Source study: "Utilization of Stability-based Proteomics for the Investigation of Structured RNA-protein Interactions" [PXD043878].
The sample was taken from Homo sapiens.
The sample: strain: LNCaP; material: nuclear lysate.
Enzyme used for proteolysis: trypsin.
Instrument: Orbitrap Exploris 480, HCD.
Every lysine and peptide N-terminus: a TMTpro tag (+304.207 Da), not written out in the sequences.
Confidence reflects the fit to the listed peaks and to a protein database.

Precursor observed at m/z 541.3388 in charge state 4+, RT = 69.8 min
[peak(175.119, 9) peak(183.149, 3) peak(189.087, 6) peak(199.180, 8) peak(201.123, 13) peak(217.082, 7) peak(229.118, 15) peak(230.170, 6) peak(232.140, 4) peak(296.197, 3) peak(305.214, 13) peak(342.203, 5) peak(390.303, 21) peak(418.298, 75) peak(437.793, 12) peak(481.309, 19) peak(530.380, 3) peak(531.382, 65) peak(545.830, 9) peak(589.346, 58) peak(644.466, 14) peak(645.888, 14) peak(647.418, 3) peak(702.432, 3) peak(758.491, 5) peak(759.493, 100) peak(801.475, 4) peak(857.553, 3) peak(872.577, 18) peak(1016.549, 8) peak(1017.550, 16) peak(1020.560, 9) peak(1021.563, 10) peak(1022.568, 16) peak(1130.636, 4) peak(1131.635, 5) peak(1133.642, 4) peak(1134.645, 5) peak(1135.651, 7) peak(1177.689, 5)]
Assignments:
  175.119 y1
  232.140 y2
  437.793 y5^2+
  481.309 y6^2+
  545.830 y7^2+
  1177.689 y8
  589.346 y8^2+
  645.888 y9^2+
  702.432 y10^2+
  418.298 b1
  531.382 b2
  644.466 b3
  759.493 b4
  872.577 b5
  647.418 y3-17
  857.553 y5-17
  390.303 a1
  189.087 int(SE-28)
  201.123 int(IS)
  217.082 int(SE)
  229.118 int(LD)
  342.203 int(ILD)
  305.214 whole tag
Candidate sequences:
1. IILDLISESPIKGR | almost certain, 99%
Precursor error: -3.3 ppm; Intensity explained: 81%; Bond coverage: 11 of 13; Species: Homo sapiens; Measured neutral mass: 2161.326 Da; Residues the ladder does not order: P10-K12